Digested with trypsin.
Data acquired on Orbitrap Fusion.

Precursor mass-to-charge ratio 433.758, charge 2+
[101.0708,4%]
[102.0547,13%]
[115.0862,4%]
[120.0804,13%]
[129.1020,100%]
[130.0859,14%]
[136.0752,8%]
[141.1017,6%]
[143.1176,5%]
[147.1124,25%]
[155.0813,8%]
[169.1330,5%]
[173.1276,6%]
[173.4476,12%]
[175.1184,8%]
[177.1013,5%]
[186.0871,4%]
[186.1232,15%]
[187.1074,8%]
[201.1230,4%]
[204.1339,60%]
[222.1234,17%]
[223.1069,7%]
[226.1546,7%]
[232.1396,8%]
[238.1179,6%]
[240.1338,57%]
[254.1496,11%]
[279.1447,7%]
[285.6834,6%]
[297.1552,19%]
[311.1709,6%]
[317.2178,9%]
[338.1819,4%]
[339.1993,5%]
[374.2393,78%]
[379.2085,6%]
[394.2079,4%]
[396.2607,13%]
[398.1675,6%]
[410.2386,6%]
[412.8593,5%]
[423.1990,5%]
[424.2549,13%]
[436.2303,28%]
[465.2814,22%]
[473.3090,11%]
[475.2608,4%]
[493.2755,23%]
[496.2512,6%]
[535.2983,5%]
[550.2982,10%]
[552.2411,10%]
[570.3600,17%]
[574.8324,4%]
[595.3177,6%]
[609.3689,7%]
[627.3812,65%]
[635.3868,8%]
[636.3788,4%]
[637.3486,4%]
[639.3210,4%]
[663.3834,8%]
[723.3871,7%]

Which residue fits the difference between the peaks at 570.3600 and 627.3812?
The gap amounts to 57.0212; the matching residue is glycine (G) at residue mass 57.0215.

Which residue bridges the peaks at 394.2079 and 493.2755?
Peak-to-peak difference 99.0676; matches valine (V), residue mass 99.0684.

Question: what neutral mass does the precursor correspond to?
First m/z − 1.00728, then × 2: 865.501 Da.

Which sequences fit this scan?
[-17.0265]-QKGPVGIGK (confidence 0.99)

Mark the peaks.
101.0708 = Q immonium, 129.1020 = y1-H2O, 130.0859 = y1-NH3, 147.1124 = y1, 155.0813 = GP internal, 186.1232 = y2-H2O, 187.1074 = y2-NH3, 204.1339 = y2, 222.1234 = b2-H2O, 223.1069 = b2-NH3, 240.1338 = b2, 254.1496 = GPV internal, 279.1447 = b3-H2O, 285.6834 = y6(2+), 297.1552 = b3, 311.1709 = GPVG internal, 317.2178 = y3, 374.2393 = y4, 394.2079 = b4, 424.2549 = PVGIG internal, 465.2814 = a5, 473.3090 = y5, 475.2608 = b5-H2O, 493.2755 = b5, 550.2982 = b6, 570.3600 = y6, 627.3812 = y7, 635.3868 = a7, 663.3834 = b7